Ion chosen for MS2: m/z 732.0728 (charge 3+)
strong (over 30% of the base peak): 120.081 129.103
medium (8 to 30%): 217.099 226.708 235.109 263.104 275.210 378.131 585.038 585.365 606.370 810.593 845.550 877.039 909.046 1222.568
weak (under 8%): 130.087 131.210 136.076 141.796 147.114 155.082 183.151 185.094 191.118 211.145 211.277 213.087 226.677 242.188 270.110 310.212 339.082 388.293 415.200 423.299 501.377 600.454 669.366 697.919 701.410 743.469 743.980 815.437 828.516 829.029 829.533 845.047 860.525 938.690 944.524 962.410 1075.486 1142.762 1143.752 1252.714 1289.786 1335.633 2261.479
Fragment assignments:
- 147.11: y1
- 275.21: y2
- 388.29: y3
- 501.38: y4
- 600.45: y5
- 810.59: y7
- 938.69: y8
- 1142.76: y10
- 860.53: y15 2+
- 909.05: y16 2+
- 606.37: y16 3+
- 263.10: b2
- 378.13: b3
- 129.10: y1-H2O
- 130.09: y1-NH3
- 828.52: y15-CH4SO 2+
- 235.11: a2
- 155.08: PG internal
- 183.15: PL-CO internal
- 185.09: DP-CO internal
- 211.15: PL internal
- 213.09: DP internal
- 242.19: LK internal
- 270.11: DPG internal
- 310.21: PLV internal
- 415.20: PGLM[Oxidation] internal
- 423.30: PLVL internal
- 120.08: imm F
Interpretation: FDDPGLM[Oxidation]LM[Oxidation]GFKPLVLLKK (0.99)
Modified residues: oxidation on M7 and oxidation on M9 | Chemical formula: C103H168N22O26S2 | Calculated monoisotopic mass: 2193.1942 Da | Precursor mass error: +1.1 ppm | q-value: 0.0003 | Neutral mass: 2193.197 Da | Order not fixed by the main ion series: F1-D2, G5-M9, G10-F11, P13-L14

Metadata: Species sampled: Homo sapiens. The study asks how G-quadruplex structures in core promoter DNA influence transcription by identifying nuclear proteins that bind a biotin-labeled G4-forming core promoter DNA. Pull-downs with HEK293T nuclear extract were done with or without the G4-stabilizing ligand TMPyP4 (20 µM). Experimental condition: strain: HEK293T; material: nuclear extract; extract: pull-down with biotinylated G4-containing core promoter DNA; treatment: TMPyP4; dose: 20 µM. Protein cleavage by trypsin. Acquisition: HCD on Orbitrap Exploris 480.